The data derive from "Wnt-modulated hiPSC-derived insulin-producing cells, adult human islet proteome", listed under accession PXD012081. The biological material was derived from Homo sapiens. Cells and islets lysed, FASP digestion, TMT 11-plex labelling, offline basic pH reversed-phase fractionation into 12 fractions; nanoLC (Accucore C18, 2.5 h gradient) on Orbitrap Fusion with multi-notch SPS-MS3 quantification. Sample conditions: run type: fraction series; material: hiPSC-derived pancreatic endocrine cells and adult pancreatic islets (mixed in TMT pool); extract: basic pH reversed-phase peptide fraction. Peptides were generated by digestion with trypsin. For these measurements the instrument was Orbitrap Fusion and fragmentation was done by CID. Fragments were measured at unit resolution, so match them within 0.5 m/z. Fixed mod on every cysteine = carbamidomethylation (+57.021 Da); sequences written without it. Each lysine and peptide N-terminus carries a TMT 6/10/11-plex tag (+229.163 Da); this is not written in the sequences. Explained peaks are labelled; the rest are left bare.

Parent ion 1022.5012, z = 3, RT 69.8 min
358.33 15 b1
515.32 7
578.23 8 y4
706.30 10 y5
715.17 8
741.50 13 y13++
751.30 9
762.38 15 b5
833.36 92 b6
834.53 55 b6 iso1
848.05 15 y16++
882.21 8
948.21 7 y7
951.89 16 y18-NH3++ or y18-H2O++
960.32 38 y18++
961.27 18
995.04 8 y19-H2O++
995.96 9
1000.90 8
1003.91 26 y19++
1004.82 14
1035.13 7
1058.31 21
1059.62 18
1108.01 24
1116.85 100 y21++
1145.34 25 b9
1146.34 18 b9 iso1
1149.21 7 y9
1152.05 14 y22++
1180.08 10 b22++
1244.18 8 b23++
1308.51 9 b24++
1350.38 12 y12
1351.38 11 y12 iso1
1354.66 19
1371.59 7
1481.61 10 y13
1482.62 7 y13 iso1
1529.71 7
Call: QPPPLAPQSPQGGVMGGSNSNQQQQM(+15.99)R at M+1 (confidence 0.85)
Modified residues: oxidation on M26 | Elemental formula: C123[13C]4H207N40[15N]O43S2 | Bonds covered: 13 of 26 | Protein match: Transcriptional coactivator YAP1 (YAP1, P46937) | Location: 281-307 | Organism: Homo sapiens | Neutral mass: 3064.482 Da (M+1 peak) | Order not fixed by the main ion series: P2-L5, P7-Q8, P10-Q11, G12-V14, G16-S18, N19-S20, N21-Q22, Q25-R27